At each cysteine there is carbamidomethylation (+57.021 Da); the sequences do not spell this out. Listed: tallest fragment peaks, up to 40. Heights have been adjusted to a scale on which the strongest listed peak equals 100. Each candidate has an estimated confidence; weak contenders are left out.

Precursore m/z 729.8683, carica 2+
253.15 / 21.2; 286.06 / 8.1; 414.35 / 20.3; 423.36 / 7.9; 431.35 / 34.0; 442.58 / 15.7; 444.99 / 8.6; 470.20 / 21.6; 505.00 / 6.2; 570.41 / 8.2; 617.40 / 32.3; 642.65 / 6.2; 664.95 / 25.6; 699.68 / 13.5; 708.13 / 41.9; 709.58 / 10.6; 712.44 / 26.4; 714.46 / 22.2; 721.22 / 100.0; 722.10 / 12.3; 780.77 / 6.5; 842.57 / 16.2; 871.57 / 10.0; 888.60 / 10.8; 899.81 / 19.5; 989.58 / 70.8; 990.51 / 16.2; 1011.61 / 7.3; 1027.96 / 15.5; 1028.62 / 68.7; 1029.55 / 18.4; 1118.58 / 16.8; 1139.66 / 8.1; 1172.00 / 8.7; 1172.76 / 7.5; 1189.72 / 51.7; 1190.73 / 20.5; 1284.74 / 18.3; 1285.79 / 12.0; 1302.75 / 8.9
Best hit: LRAETE(me)QGEQQR (high)
Modifications: methylation on E6
Elemental formula: C58H99N21O23
Monoisotopic mass: 1457.7223 Da
Error: -0.2 ppm
Cleavages seen: 8 of 11
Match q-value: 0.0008
Protein: Plectin (PLEC, Q15149)
Precursor neutral mass: 1457.722 Da
Order not fixed by the main ion series: L1-R2, G8-E9
Peaks accounted for:
  431.35 y3
  617.40 y5
  888.60 y7
  444.99 y7(2+)
  989.58 y8
  1118.58 y9
  1189.72 y10
  714.46 b6
  842.57 b7
  1028.62 b9
  1284.74 b11
  414.35 y3-17
  253.15 b2-17
  1011.61 b9-17
  1139.66 b10-17
  871.57 a8 or y7-17
  721.22 parent-18(2+)
  990.51 y8+i
  1029.55 b9+i
  1190.73 y10+i
  1285.79 b11+i

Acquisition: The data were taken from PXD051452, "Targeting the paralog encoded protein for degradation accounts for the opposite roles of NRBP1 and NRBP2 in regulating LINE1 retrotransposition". Species: Homo sapiens. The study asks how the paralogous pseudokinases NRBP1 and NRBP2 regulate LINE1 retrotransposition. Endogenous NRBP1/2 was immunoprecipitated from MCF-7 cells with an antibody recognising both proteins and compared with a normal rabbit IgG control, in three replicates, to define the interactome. Recorded for this sample: strain: MCF-7; material: cells; extract: immunoprecipitate, in-gel trypsin digest. Proteins were digested with trypsin. Fragments were measured at unit resolution, so match them within 0.5 m/z.